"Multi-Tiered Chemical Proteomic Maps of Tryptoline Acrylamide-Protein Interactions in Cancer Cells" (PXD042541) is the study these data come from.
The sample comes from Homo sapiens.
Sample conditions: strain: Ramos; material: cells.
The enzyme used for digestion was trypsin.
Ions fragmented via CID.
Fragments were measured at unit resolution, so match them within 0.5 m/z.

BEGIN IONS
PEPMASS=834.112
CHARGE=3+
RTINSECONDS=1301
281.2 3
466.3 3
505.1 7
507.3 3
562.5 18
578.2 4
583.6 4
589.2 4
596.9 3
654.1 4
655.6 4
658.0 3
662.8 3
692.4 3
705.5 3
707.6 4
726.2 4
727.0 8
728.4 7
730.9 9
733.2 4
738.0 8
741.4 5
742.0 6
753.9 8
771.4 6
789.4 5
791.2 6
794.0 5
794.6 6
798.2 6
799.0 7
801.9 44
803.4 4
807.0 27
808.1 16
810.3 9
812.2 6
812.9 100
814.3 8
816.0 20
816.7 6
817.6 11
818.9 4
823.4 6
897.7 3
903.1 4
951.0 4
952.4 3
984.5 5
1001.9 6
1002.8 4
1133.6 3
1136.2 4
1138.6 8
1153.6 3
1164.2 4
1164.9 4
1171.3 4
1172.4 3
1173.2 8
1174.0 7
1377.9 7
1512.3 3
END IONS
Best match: [TMTpro]-K[TMTpro]AEADGSGQQNVGM[Oxidation]NLTR (confidence 90%)
Elemental formula: C90[13C]14H176N28[15N]4O36S
Calculated mass: 2499.2997 Da
Bond coverage: 6 of 17
Protein match: Polyhomeotic-like protein 1 (PHC1, P78364)
Protein positions: 338-355
Organism: Homo sapiens
Neutral mass: 2499.314 Da
Order not shown by the fragments: K1-A4, G6-G8, N11-V12, G13-R18
Fragment assignments:
b(4)(2+) 505.1
b(5)(2+) 562.5
y(10)(2+) 589.2
y(6) 707.6
b(9)(2+) 727.0
b(10)(2+) 791.2
b(12)(2+) 897.7
y(13) 1377.9